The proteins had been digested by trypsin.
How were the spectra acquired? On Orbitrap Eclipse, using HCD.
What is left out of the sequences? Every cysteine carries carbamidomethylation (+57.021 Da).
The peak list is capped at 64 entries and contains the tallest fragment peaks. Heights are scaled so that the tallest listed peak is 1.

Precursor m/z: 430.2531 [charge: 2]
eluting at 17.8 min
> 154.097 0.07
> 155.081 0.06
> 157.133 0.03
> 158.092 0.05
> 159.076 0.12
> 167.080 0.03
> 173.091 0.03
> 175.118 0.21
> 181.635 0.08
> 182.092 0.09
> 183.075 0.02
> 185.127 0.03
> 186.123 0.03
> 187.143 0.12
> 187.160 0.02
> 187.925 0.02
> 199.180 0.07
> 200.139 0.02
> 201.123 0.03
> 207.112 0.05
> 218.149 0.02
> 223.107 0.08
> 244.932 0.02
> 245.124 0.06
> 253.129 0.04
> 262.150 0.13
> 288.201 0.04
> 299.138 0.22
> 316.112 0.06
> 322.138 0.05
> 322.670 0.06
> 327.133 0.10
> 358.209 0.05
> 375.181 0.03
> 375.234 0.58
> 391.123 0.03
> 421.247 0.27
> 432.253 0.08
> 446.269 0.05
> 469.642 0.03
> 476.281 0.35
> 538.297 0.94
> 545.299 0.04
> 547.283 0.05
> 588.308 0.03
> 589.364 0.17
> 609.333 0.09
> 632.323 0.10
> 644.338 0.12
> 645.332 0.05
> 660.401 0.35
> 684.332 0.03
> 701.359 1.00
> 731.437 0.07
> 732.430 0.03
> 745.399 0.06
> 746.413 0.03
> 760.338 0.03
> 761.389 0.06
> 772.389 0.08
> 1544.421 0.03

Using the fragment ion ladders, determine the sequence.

The neutral mass is 858.492 Da for the 2+ precursor at m/z 430.2531.

Starting from water plus a proton (19.018), the y series reads from the C-terminus:
y1 175.118: +156.100 = R
y2 288.201: +113.083 = L/I
y3 375.234: +87.033 = S
y4 476.281: +101.047 = T
y5 589.364: +113.083 = L/I
y6 660.401: +71.037 = A
y7 731.437: +71.036 = A
Going from the last y ion to the whole peptide (MH+): 128.06 = Q

Spectrum assigned to QAALTSLR (calc. 858.492 Da). These steps cannot tell L from I.

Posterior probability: 99%
Marked peaks: {"158.092": "y1-NH3", "175.118": "y1", "182.092": "b2-H2O", "183.075": "b2-NH3", "253.129": "b3-H2O", "288.201": "y2", "358.209": "y3-NH3", "375.234": "y3", "421.247": "prec-H2O²⁺", "476.281": "y4", "589.364": "y5", "660.401": "y6", "731.437": "y7"}